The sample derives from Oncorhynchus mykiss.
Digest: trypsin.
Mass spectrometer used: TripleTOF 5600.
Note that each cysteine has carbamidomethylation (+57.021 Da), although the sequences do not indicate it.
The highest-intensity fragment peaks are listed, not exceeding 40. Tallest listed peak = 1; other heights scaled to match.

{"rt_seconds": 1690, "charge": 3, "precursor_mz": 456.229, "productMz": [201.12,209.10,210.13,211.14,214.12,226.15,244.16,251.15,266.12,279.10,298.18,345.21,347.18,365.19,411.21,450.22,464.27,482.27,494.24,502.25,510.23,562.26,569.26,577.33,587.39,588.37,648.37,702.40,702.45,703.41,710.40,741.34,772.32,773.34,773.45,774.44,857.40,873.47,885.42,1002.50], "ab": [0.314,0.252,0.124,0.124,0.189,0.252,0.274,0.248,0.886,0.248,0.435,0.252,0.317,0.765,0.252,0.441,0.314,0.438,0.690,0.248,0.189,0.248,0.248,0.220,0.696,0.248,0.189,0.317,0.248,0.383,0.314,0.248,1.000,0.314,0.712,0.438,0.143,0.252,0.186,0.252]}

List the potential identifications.
HQVEYDLHTPK
Confidence: 0.99

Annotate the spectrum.
772.32 b6; 266.12 b2; 365.19 b3; 494.24 b4; 482.27 y4; 298.18 y5^2; 347.18 b3-18; 464.27 y4-18; 345.21 y3; 1002.50 y8; 251.15 internal-LH; 562.26 b9^2; 885.42 b7